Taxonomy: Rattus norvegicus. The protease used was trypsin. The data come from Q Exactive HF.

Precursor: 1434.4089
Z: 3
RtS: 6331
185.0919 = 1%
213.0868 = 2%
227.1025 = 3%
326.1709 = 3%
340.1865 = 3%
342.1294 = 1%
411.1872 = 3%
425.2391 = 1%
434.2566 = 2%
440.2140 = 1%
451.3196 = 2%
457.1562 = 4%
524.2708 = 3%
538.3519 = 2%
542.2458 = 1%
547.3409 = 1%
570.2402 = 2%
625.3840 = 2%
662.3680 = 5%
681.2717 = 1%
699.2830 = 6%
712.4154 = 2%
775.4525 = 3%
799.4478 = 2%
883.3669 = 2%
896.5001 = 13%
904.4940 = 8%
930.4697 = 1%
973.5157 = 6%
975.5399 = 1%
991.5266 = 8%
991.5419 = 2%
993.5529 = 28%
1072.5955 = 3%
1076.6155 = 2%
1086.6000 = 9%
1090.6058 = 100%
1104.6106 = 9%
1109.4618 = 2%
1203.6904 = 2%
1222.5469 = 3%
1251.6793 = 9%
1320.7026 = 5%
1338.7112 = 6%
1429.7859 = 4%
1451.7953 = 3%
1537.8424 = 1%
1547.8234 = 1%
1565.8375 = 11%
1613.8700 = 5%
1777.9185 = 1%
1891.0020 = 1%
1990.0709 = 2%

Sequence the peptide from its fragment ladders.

The precursor's neutral mass is 4300.205 Da, given m/z 1434.4089 and charge 3+.

y ladder, starting at 19.018 for water plus a proton, read from the C-terminus:
y1 451.3196: +432.3018 = K(+304.21)
y2 538.3519: +87.0323 = S
y3 625.3840: +87.0321 = S
y4 712.4154: +87.0314 = S
y5 799.4478: +87.0324 = S
y6 896.5001: +97.0523 = P
y7 993.5529: +97.0528 = P
y8 1090.6058: +97.0529 = P
y9 1203.6904: +113.0846 = L/I
y11 1429.7859: +226.0955 = possibly E + P (order not shown)
y13 1613.8700: +184.0841 = possibly P + S (order not shown)
Mass difference, last y ion to MH+: 2687.34 = a stretch of undetermined residues

Take a proton (1.007) as the start and read the b series from the N-terminus:
b1 434.2566: +433.2493 = E with the terminal +304.21
b2 547.3409: +113.0843 = L/I
b3 662.3680: +115.0271 = D
b4 775.4525: +113.0845 = L/I
b5 904.4940: +129.0415 = E
b6 991.5266: +87.0326 = S
b7 1104.6106: +113.0840 = L/I
b8 1251.6793: +147.0687 = F
b9 1338.7112: +87.0319 = S
b10 1451.7953: +113.0841 = L/I
b11 1565.8375: +114.0422 = N
b13 1777.9185: +212.0810 = possibly D + P (order not shown)
b14 1891.0020: +113.0835 = L/I
b15 1990.0709: +99.0689 = V

Across the two ladders, b 1990.0709 to the complement of y 1613.8700: 698.28 = a stretch of undetermined residues

Reading, N- to C-terminus: [+304.2071]-ELDLESLFSLN<212.0810>LV<698.28><184.0841><226.0955>LPPPSSSSK[+304.2071] (unresolved stretches are given as masses). L is written for L/I.

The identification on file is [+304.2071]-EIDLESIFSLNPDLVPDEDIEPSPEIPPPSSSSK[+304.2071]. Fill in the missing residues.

212.0810 Da is PD, whose residues add up to 212.080.
698.28 Da is PDEDIE, whose residues add up to 698.276.
184.0841 Da is PS, whose residues add up to 184.085.
226.0955 Da is PE, whose residues add up to 226.095.
Total: 4300.202 Da calculated, 4300.205 Da from the precursor.

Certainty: 0.99
Annotation: 451.32 y1 +K[+304.2071]; 538.35 y2 +S; 625.38 y3 +S; 712.42 y4 +S; 799.45 y5 +S; 896.50 y6 +P; 993.55 y7 +P; 1090.61 y8 +P; 1203.69 y9 +I; 1429.79 y11 +PE; 1613.87 y13 +PS; 434.26 b1 +[+304.2071]-E; 547.34 b2 +I; 662.37 b3 +D; 775.45 b4 +L; 904.49 b5 +E; 991.53 b6 +S; 1104.61 b7 +I; 1251.68 b8 +F; 1338.71 b9 +S; 1451.80 b10 +L; 1565.84 b11 +N; 1777.92 b13 +PD; 1891.00 b14 +L; 1990.07 b15 +V; 975.54 y7-H2O; 1072.60 y8-H2O; 973.52 b6-H2O; 1086.60 b7-H2O; 1320.70 b9-H2O; 1547.82 b11-H2O; 1076.62 a7; 1537.84 a11; 185.09 internal PS; 213.09 internal PD; 227.10 internal EP; 326.17 internal PDL; 340.19 internal IEP; 342.13 internal PDE; 411.19 internal EPSP; 425.24 internal PDLV; 440.21 internal LNPD; 457.16 internal PDED; 524.27 internal PSPEI; 570.24 internal PDEDI; 699.28 internal PDEDIE